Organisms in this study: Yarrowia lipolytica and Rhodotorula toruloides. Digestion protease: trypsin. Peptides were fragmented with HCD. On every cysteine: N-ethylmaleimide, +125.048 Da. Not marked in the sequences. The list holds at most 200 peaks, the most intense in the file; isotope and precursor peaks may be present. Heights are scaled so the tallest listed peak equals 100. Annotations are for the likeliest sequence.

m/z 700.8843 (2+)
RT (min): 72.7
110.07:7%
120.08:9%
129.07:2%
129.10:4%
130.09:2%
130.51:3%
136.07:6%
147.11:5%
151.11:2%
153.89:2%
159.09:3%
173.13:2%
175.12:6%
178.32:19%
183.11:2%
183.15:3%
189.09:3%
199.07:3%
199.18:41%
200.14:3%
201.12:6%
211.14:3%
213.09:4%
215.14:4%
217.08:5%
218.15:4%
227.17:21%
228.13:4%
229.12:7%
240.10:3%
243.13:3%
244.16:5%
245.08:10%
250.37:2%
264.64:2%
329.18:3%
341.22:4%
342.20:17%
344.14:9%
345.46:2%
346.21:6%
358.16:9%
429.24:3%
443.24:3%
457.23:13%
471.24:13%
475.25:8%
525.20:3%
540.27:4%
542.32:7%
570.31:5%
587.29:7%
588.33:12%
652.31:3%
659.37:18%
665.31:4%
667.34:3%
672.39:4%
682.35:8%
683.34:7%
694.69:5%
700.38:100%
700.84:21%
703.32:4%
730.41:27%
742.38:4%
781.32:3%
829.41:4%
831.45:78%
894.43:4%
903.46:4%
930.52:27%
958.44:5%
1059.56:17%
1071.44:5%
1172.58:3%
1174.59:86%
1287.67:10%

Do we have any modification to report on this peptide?
Yes. Reportable: deamidation on Q4.

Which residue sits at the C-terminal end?
Lysine, i.e. K.

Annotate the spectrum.
mz,ion
1174.59,y11
831.45,y8
199.18,a2
730.41,y7
930.52,y9
227.17,b2
659.37,y6
1059.56,y10
342.20,b3
457.23,internal LDQ(deam)V
471.24,b4
588.33,y5
1287.67,y12
245.08,internal DQ(deam)
344.14,internal DQ(deam)V
358.16,internal LDQ(deam)
475.25,y4
229.12,internal LD
542.32,a5
201.12,y2-NH3
346.21,y3
217.08,internal DQ(deam)-CO
147.11,y1
570.31,b5
218.15,y2
215.14,internal LE-CO
129.10,y1-H2O
243.13,internal LE
200.14,y2-H2O
329.18,y3-NH3
130.09,y1-NH3

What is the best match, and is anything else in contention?
ILDQ(deam)VTAALEQAK
Confidence: confident

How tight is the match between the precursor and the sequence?
The deviation from the calculated m/z of 700.8852 is -1.3 ppm.